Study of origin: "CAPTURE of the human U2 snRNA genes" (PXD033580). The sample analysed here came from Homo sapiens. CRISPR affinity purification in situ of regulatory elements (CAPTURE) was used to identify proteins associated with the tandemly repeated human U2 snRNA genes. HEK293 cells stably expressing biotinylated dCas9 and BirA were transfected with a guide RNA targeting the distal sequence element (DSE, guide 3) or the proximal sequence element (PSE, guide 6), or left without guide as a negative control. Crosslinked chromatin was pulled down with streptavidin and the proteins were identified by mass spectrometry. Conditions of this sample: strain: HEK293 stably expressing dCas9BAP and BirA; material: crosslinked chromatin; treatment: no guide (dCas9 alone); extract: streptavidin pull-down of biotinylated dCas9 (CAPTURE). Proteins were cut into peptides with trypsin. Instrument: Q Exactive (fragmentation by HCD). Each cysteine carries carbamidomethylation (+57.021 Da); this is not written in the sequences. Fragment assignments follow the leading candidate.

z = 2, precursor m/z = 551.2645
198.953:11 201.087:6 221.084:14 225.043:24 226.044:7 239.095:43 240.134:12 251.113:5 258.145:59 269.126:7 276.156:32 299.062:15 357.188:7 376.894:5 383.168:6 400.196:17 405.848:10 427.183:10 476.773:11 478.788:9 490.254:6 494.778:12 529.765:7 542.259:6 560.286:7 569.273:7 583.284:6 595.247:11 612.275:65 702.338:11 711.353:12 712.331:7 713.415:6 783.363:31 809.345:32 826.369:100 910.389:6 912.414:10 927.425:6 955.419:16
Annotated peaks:
mz,ion
258.145,y2-H2O
276.156,y2
383.168,b3-NH3
400.196,b3
427.183,internal PDVD
490.254,y4
542.259,prec-H2O(2+)
595.247,b5-NH3
612.275,b5
702.338,y6
711.353,b6
809.345,b7-NH3
826.369,b7
927.425,a8
955.419,b8
Proposed peptide: (+43.01)-AERPDVDEK
Chance of being right: 85%
Modified residues: carbamylation on the N-terminus
Molecular formula: C44H72N14O19
Precursor error: +4.2 ppm
Intensity explained: 58%
Backbone bonds with an ion: 5 of 8
Protein match: Cytoplasmic dynein 1 heavy chain 1 (DYNC1H1, Q14204)
Location: 3719-3727
Neutral mass: 1100.514 Da
Order taken from the database: A1-R3, P4-D5